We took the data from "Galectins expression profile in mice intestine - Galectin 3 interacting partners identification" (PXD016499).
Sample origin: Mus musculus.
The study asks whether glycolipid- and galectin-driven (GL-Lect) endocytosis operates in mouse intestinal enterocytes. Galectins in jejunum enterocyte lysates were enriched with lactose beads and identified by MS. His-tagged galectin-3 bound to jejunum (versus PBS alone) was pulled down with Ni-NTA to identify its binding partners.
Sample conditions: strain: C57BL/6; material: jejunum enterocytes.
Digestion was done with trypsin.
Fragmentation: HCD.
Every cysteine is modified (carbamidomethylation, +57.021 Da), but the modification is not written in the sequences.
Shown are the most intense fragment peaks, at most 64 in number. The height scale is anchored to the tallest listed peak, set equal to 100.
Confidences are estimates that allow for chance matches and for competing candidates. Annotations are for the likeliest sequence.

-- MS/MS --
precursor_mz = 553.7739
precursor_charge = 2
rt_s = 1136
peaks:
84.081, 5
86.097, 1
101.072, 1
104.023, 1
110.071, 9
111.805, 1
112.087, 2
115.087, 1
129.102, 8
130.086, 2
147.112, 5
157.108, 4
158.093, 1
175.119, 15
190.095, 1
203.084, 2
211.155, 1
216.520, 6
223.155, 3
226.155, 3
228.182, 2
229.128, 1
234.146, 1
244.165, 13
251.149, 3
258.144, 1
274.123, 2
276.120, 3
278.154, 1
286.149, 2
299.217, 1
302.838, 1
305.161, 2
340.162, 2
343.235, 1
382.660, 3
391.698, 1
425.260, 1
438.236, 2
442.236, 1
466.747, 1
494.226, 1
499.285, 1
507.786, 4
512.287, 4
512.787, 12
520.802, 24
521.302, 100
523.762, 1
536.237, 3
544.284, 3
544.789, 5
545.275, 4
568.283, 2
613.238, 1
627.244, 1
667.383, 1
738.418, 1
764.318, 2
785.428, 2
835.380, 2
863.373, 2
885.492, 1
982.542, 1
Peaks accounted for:
ion	m/z
y1	147.11
y2	244.17
y3	343.24
b2	251.15
b5	627.24
b6	764.32
b6 2+	382.66
b7	863.37
y1-H2O	129.10
y1-NH3	130.09
y2-H2O	226.16
a2	223.16
a7	835.38
K-NH3 immonium	84.08
L/I immonium	86.10
H immonium	110.07
Proposed peptides:
1. HLESCHVPK (0.98)
Modified residues: only the fixed ones
Calculated mass: 1105.5339 Da
Mass error: -0.6 ppm
Share of listed intensity explained: 21%
Bond coverage: 5 of 8
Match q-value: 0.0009
Observed mass: 1105.533 Da
Order not fixed by the main ion series: H1-L2, E3-C5